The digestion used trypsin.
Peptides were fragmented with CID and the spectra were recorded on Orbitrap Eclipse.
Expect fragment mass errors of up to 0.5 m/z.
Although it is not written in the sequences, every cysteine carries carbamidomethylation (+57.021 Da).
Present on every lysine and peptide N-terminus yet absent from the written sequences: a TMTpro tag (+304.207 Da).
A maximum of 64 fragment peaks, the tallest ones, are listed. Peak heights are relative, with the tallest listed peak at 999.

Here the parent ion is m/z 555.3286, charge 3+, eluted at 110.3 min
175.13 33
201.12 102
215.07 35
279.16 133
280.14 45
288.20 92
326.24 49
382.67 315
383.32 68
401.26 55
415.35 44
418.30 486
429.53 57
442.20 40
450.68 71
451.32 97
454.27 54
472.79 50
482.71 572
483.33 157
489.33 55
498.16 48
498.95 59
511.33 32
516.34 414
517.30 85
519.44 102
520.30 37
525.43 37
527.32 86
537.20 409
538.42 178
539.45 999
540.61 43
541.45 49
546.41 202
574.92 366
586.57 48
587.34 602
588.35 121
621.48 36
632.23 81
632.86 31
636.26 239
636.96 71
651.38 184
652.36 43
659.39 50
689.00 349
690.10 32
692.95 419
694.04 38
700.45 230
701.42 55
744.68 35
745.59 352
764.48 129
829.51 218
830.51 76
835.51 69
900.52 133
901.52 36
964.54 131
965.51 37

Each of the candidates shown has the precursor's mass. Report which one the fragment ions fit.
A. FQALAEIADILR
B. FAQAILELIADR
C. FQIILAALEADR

A, FQALAEIADILR.

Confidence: high
Peak labels: [(175.13, "y1"), (201.12, "y3^2"), (288.20, "y2"), (383.32, "y3-18"), (401.26, "y3"), (415.35, "y7^2"), (418.30, "b5^2"), (450.68, "y8^2"), (482.71, "b6^2"), (516.34, "y4"), (517.30, "y4 iso1"), (539.45, "b7^2"), (574.92, "b8^2"), (587.34, "y5"), (588.35, "y5 iso1"), (632.23, "b9^2"), (651.38, "b3"), (652.36, "b3 iso1"), (689.00, "b10^2"), (700.45, "y6"), (701.42, "y6 iso1"), (745.59, "b11^2"), (764.48, "b4"), (829.51, "y7"), (830.51, "y7 iso1"), (835.51, "b5"), (900.52, "y8"), (901.52, "y8 iso1"), (964.54, "b6"), (965.51, "b6 iso1")]